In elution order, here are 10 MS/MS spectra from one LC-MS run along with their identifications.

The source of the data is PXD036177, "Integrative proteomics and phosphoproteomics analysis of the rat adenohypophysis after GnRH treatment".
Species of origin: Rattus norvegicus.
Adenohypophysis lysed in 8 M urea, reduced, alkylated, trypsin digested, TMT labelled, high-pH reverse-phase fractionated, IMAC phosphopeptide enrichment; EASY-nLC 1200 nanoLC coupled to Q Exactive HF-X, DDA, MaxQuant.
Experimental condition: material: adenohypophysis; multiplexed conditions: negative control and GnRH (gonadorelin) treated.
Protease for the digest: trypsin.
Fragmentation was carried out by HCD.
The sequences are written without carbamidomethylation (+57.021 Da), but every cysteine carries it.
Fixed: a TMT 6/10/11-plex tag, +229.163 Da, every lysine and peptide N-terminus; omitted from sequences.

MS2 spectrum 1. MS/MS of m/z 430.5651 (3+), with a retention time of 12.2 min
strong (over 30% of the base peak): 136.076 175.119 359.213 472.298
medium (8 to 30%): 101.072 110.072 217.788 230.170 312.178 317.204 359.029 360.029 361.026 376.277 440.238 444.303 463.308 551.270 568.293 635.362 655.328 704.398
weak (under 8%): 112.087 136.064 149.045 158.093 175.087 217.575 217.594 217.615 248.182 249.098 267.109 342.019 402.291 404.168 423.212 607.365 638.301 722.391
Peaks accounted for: y1 (175.119); y2 (312.178); y3 (440.238); y4 (568.293); y5 (655.328); b1 (359.213); b2 (472.298); b3 (635.362); b4 (722.391); y1-NH3 (158.093); y3-NH3 (423.212); y4-NH3 (551.270); y5-NH3 (638.301); a2 (444.303); a3 (607.365); immonium Q (101.072); immonium H (110.072); immonium R-NH3 (112.087); immonium Y (136.076); intact tag (230.170)
Putative peptide: ELYSQQHR (99%)
Chemical formula: C53[13C]4H89N16[15N]O17; Theoretical neutral mass: 1288.6727 Da; Mass error: +0.6 ppm; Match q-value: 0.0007

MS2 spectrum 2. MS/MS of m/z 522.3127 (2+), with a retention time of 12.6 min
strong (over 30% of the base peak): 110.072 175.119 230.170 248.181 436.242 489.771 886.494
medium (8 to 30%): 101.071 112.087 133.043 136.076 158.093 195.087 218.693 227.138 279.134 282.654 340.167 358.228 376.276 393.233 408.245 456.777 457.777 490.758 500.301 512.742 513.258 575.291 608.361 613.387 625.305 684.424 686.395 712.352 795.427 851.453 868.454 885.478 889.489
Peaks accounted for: y1 (175.119); y7 (686.395); b1 (358.228); b3 (500.301); b4 (613.387); b5 (684.424); y1-NH3 (158.093); immonium Q (101.071); immonium R-NH3 (112.087); intact tag (230.170)
Putative peptide: QAALAQGR (98%)
Chemical formula: C41[13C]4H79N14[15N]O13; Theoretical neutral mass: 1042.6086 Da; Mass error: +2.1 ppm; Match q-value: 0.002

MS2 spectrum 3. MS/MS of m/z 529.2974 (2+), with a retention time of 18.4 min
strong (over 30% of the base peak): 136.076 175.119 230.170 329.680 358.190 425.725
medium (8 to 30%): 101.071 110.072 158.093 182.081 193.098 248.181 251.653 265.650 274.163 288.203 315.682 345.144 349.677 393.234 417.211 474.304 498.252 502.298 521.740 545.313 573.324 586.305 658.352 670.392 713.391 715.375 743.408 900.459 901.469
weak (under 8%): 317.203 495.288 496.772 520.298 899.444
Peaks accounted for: y1 (175.119); y7 (713.391); b3 (545.313); y1-NH3 (158.093); a1 (317.203); parent-H2O^2 (520.298); intact tag (230.170)
Putative peptide: DSLPSGPR (85%); DSLSPPGR (5%)
Different peptides fit this precursor.
Chemical formula: C42[13C]4H77N12[15N]O15; Theoretical neutral mass: 1056.5767 Da; Mass error: +3.4 ppm; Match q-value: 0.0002

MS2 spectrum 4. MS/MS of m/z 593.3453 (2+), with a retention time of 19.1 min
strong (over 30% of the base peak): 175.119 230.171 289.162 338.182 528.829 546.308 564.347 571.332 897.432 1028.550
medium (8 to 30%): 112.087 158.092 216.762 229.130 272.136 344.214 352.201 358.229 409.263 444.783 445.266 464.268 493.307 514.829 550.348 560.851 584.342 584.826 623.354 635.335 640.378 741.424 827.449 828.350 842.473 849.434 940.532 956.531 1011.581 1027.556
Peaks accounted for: y1 (175.119); y6 (640.378); y7 (741.424); y8 (842.473); b1 (344.214); b2 (445.266); b3 (546.308); b6 (827.449); b7 (940.532); y1-NH3 (158.092); y2-NH3 (229.130); y6-NH3 (623.354); parent-H2O^2 (584.342); parent-NH3^2 (584.826); immonium R-NH3 (112.087); intact tag (230.171)
Putative peptide: NTTPPSLAR (99%)
Chemical formula: C48[13C]4H89N14[15N]O16; Theoretical neutral mass: 1184.6716 Da; Mass error: +3.7 ppm; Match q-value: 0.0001

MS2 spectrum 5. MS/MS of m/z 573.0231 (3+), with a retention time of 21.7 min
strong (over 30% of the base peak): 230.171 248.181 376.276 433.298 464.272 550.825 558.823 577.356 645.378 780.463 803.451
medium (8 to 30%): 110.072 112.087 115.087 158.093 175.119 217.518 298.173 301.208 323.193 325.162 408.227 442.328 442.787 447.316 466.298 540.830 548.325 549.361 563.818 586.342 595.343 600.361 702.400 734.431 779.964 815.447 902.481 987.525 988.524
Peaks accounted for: y1 (376.276); y2 (447.316); y5 (734.431); b4^2 (442.787); b7^2 (600.361); intact tag (230.171)
Putative peptide: KAPEVSEAAK (90%)
Chemical formula: C68[13C]12H136N15[15N]3O22; Theoretical neutral mass: 1716.0390 Da; Mass error: +4.9 ppm; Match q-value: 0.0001

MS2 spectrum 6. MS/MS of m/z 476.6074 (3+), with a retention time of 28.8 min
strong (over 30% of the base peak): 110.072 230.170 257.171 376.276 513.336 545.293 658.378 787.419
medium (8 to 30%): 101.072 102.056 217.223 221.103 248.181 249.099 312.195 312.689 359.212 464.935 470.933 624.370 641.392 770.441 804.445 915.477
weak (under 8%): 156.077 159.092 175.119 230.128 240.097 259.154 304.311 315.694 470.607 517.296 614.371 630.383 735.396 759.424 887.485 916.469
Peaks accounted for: y1 (376.276); y2 (513.336); y2^2 (257.171); y3 (641.392); y4 (770.441); b1 (359.212); b2 (545.293); b3 (658.378); b4 (787.419); b5 (915.477); y3-NH3 (624.370); y3-NH3^2 (312.689); a2 (517.296); a3 (630.383); a4 (759.424); a5 (887.485); parent-H2O^3 (470.607); parent-NH3^3 (470.933); immonium Q (101.072); immonium E (102.056); immonium H (110.072); immonium W (159.092); intact tag (230.170)
Putative peptide: EWLEQHK (99%)
Chemical formula: C60[13C]8H104N14[15N]2O17; Theoretical neutral mass: 1426.7974 Da; Mass error: +2.0 ppm; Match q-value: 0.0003

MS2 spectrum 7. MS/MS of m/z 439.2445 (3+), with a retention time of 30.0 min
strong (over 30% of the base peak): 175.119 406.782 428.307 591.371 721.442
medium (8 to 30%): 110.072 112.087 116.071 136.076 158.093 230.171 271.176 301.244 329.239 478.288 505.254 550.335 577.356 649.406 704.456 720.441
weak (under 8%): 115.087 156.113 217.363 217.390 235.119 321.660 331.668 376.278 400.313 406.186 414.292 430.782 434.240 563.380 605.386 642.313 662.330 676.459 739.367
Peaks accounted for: y1 (175.119); y3 (406.186); y4 (505.254); y5 (642.313); y5^2 (321.660); y6 (739.367); b2 (478.288); b3 (577.356); y1-NH3 (158.093); immonium H (110.072); immonium R-NH3 (112.087); intact tag (230.171)
Putative peptide: FTVPHVCAR (99%)
Chemical formula: C56[13C]4H95N16[15N]O14S; Theoretical neutral mass: 1314.7070 Da; Mass error: +3.6 ppm; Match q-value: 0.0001

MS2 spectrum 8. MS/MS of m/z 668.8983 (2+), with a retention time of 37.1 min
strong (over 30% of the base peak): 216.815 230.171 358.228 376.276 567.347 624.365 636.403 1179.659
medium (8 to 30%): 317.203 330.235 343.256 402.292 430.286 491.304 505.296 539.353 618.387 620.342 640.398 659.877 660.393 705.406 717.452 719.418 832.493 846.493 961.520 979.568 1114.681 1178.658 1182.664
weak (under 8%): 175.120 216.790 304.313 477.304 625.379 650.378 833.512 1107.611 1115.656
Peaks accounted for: y1 (376.276); y2 (491.304); y3 (620.342); y4 (719.418); y5 (832.493); y6 (979.568); b1 (358.228); b2 (505.296); b3 (618.387); b4 (717.452); b5 (846.493); b6 (961.520); a1 (330.235); a2 (477.304); parent-NH3^2 (660.393); intact tag (230.171)
Putative peptide: QFLVEDK (99%)
Chemical formula: C56[13C]8H103N11[15N]2O17; Theoretical neutral mass: 1335.7804 Da; Mass error: +1.2 ppm; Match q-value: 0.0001

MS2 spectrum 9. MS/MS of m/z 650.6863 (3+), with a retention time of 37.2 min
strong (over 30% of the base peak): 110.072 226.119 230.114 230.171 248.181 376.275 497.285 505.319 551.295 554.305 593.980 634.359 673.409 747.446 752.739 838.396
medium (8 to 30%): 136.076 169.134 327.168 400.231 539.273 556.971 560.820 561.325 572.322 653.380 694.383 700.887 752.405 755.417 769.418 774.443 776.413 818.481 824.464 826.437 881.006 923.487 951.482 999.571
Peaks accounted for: y1 (376.275); y2 (505.319); y4 (673.409); y7 (999.571); b6 (838.396); b7 (951.482); a7 (923.487); intact tag (230.171)
Putative peptide: FAADM(+15.99)GIPQTPAEK (90%)
Chemical formula: C81[13C]8H142N18[15N]2O26S; Theoretical neutral mass: 1949.0334 Da; Mass error: +1.9 ppm; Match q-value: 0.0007

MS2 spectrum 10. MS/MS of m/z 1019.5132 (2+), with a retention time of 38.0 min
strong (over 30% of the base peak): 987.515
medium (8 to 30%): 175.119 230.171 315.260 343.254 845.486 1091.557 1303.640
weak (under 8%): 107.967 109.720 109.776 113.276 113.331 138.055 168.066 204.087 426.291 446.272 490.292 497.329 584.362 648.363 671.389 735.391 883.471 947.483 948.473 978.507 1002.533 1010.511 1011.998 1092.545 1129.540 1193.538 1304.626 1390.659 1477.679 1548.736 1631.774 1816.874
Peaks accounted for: y1 (175.119); y4 (446.272); y8 (845.486); y10 (1091.557); y12 (1303.640); y13 (1390.659); y14 (1477.679); y15 (1548.736); b1 (343.254); b2 (490.292); b4 (648.363); b5 (735.391); b7 (947.483); b9 (1193.538); y16-CH4SO (1631.774); b2-CH4SO (426.291); b3-CH4SO (497.329); b4-CH4SO (584.362); b5-CH4SO (671.389); b7-CH4SO (883.471); b9-CH4SO (1129.540); a1 (315.260); parent-CH4SO^2 (987.515); parent-H2O^2 (1010.511); intact tag (230.171)
Putative peptide: IM(+15.99)ASSPDMDQATVSALR (99%)
Chemical formula: C81[13C]4H145N22[15N]O30S2; Theoretical neutral mass: 2037.0074 Da; Mass error: +2.2 ppm; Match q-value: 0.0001